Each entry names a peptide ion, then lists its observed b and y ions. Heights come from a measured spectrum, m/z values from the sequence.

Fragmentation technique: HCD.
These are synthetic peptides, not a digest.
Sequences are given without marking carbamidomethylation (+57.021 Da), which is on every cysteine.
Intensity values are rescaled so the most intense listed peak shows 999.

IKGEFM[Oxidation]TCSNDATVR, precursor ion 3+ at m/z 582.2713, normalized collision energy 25
175.12	131	y1
242.19	114	b2
274.19	95	y2
361.68	151	b6^2
375.24	301	y3
381.69	40	y7^2
412.20	181	b7^2
428.25	53	b4
446.27	432	y4
461.71	141	y8^2
492.22	51	b8^2
512.23	40	y9^2
561.30	577	y5
575.32	101	b5
585.75	46	y10^2
650.27	282	b11^2
659.28	51	y11^2
675.34	450	y6
722.35	213	b6
752.31	43	y13^2
762.37	999	y7
816.36	105	y14^2
823.40	254	b7
922.40	276	y8
983.43	122	b8
1023.45	186	y9
1070.46	40	b9

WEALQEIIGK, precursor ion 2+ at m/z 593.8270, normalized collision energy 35
147.11	799	y1
204.13	999	y2
316.13	698	b2
317.22	541	y3
387.17	255	b3
430.30	192	y4
500.25	92	b4
559.34	150	y5
687.40	318	y6
800.49	317	y7
871.52	820	y8
1000.57	382	y9

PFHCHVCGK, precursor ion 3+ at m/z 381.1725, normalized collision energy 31
147.11	999	y1
204.13	441	y2
340.14	72	b5^2
364.16	867	y3
382.19	61	b3
449.19	604	y7^2
463.23	414	y4
522.73	216	y8^2
600.29	387	y5
760.32	510	y6

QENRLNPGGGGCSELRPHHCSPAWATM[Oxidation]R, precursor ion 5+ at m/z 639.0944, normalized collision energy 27
175.12	53	y1
212.10	84	y3^2
247.62	24	y4^2
258.11	63	b2
264.63	35	b4^2
321.17	27	b5^2
322.15	26	y2
340.66	69	y5^2
378.19	293	b6^2
423.20	158	y3
424.71	382	y7^2
426.72	26	b7^2
455.23	95	b8^2
468.22	58	y8^2
483.74	27	b9^2
494.24	277	y4
528.25	41	b4
548.24	48	y9^2
579.28	113	y14^3
616.77	388	y10^2
620.78	66	b12^2
622.29	35	y15^3
641.34	201	b5
680.32	269	y5
699.66	28	b19^3
704.65	28	y17^3
723.66	67	y18^3
733.82	24	y12^2
742.66	104	y19^3
751.36	91	y6
753.01	39	b20^3
755.38	462	b6
761.67	441	y20^3
780.68	601	y21^3
782.02	127	b21^3
813.03	999	y22^3
814.37	138	b22^3
838.05	93	b23^3
848.41	347	y7
868.42	31	y14^2
935.44	106	y8
976.45	34	y16^2
980.46	26	b18^2
1095.47	62	y9

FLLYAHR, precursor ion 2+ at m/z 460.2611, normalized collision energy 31
175.12	136	y1
261.16	338	b2
273.64	29	y4^2
312.18	50	y2
330.18	95	y5^2
374.24	40	b3
383.21	239	y3
386.73	46	y6^2
546.28	619	y4
659.36	999	y5
772.45	141	y6